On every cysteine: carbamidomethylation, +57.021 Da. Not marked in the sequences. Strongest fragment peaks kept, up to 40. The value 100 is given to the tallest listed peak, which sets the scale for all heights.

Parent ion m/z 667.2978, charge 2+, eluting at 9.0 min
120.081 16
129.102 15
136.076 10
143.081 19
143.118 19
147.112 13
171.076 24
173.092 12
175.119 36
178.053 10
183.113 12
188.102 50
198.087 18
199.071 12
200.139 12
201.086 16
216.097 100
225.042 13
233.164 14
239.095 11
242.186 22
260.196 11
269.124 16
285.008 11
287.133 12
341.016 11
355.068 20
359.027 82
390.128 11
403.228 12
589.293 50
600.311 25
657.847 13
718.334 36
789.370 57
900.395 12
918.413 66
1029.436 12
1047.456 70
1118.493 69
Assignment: NTAEEAEGQ[Deamidated]LDR (prob. 0.98)
PTMs: deamidation on Q9
Precursor mass error: +1.3 ppm
Explained intensity: 62%
Bonds covered: 8 of 11
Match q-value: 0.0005
Source protein: Myosin-2 heavy chain (mhcA, P08799)
Protein's organism: Dictyostelium discoideum
Neutral mass: 1332.581 Da
Ion assignments: 173.092: int(TA) | 175.119: y1 | 188.102: a2 | 198.087: b2-H2O | 199.071: b2-NH3 | 201.086: int(AE) | 216.097: b2 | 269.124: b3-H2O | 287.133: b3 | 403.228: y3 | 589.293: y5 | 718.334: y6 | 789.370: y7 | 900.395: y8-H2O | 918.413: y8 | 1029.436: y9-H2O | 1047.456: y9 | 1118.493: y10

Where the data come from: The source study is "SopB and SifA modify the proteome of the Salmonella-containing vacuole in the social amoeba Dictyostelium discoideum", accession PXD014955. Species in the dataset: Dictyostelium discoideum and Salmonella enterica subsp. enterica serovar Typhimurium str. 14028S. Conditions of this sample: fraction: gel slice 1. The enzyme used for digestion was trypsin. The measurements used Q Exactive as the mass spectrometer and HCD for fragmentation.